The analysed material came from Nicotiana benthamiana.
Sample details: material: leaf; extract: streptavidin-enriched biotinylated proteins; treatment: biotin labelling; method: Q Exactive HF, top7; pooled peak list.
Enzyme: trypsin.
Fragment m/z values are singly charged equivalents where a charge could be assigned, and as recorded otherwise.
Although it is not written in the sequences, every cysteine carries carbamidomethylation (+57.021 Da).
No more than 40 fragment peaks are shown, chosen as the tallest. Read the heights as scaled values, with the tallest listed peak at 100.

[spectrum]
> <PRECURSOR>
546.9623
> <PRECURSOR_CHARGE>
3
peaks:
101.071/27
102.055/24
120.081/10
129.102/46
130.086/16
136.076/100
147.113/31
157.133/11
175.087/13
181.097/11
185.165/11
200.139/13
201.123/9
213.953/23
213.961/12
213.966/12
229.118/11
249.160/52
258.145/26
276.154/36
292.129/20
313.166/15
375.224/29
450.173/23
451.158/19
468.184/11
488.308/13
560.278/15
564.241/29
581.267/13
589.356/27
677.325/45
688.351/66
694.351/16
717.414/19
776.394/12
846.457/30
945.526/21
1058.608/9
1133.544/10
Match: QSDHILVEQTLVEK (almost certain, 99%)
Mods: none | Theoretical neutral mass: 1637.8625 Da | Error: +1.6 ppm | Intensity explained: 58% | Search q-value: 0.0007 | Stretches of unproven order: Q1-H4
Annotation:
a1+: 101.071
imm E: 102.055
y1-H2O+: 129.102
y1-NH3+: 130.086
y1+: 147.113
internal-VE-CO: 201.123
internal-VE: 229.118
y2-H2O+: 258.145
y2+: 276.154
y3+: 375.224
b4-H2O+: 450.173
b4-NH3+: 451.158
b4+: 468.184
y4+: 488.308
b5-NH3+: 564.241
b5+: 581.267
y5+: 589.356
b6-NH3+: 677.325
b6+: 694.351
y6+: 717.414
b7-NH3+: 776.394
y7+: 846.457
y8+: 945.526
y9+: 1058.608